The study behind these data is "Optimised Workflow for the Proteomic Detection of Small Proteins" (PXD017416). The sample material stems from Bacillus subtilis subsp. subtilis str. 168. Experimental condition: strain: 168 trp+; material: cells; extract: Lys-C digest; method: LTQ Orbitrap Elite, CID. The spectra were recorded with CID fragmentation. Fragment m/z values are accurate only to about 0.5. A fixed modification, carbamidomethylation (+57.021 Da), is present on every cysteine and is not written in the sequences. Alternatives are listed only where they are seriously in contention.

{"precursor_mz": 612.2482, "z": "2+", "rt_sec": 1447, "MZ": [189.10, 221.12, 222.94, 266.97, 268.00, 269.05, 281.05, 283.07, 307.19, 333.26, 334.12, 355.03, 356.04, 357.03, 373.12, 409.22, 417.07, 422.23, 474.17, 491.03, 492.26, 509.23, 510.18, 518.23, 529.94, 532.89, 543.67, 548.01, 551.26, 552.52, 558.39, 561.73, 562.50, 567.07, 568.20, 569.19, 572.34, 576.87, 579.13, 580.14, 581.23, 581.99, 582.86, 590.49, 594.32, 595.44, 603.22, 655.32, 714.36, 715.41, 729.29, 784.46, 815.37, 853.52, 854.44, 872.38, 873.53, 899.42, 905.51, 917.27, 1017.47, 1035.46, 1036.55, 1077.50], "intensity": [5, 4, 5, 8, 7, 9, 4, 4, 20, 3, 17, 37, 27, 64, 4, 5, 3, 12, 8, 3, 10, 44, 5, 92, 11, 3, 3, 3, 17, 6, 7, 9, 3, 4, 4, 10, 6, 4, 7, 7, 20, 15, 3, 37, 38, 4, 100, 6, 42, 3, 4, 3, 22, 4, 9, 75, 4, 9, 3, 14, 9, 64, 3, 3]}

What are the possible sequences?
1) TSYGTYEDCK, 99%

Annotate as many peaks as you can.
b2	189.10
y2	307.19
b3-H2O	334.12
b4	409.22
y3	422.23
b5-H2O	492.26
y8^2	518.23
y4	551.26
y9^2	561.73
precursor-H2O^2	603.22
b6-H2O	655.32
y5	714.36
y5 M+1	715.41
b7-H2O	784.46
y6	815.37
y7-H2O	854.44
y7	872.38
y7 M+1	873.53
b8-H2O	899.42
b8	917.27
y8-H2O	1017.47
y8	1035.46
y8 M+1	1036.55
b9	1077.50

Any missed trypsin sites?
It has none.

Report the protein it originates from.
L-lactate dehydrogenase (ldh, P13714), residues 63 to 72.

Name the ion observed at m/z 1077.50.
The ion b9 accounts for m/z 1077.50: the first 9 residues (TSYGTYEDC), charge 1+.

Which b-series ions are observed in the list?
b2, b4, b8 and b9.